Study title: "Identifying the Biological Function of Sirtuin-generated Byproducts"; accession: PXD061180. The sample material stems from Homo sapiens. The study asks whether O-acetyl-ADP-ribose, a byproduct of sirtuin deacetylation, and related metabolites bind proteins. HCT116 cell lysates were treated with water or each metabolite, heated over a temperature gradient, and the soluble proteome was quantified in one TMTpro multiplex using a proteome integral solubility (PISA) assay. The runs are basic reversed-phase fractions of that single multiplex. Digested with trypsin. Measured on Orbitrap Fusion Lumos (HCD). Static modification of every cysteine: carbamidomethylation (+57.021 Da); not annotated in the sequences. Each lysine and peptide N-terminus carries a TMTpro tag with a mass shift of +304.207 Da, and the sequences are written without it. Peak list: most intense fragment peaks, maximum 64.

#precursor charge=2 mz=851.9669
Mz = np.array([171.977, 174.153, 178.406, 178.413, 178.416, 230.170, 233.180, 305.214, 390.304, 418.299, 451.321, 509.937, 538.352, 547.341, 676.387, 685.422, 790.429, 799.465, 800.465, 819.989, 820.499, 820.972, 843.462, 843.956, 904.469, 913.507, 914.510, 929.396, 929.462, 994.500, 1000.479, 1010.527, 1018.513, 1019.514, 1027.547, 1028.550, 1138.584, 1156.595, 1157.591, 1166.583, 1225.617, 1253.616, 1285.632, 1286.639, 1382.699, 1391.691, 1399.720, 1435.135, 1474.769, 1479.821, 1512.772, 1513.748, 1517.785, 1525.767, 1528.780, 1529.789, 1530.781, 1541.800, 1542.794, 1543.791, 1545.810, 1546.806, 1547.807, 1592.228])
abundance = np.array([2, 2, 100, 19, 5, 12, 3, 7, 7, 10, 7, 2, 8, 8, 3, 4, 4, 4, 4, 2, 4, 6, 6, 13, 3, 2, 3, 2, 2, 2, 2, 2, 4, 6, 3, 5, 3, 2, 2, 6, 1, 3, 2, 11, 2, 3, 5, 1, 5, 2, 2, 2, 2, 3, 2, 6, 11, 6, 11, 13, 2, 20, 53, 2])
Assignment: IEENNNFSK [0.70]; else LEENNNFSK [0.25]
The I/L forms fit the peaks equally well.
Matched peaks for the first candidate:
* 305.21 = intact tag
* 390.30 = a1
* 418.30 = b1
* 451.32 = y1
* 538.35 = y2
* 547.34 = b2
* 676.39 = b3
* 685.42 = y3
* 790.43 = b4
* 799.47 = y4
* 843.46 = prec-17^2
* 904.47 = b5
* 913.51 = y5
* 914.51 = y5 13C
* 1010.53 = y6-17
* 1018.51 = b6
* 1027.55 = y6
* 1138.58 = y7-18
* 1156.60 = y7
* 1285.63 = y8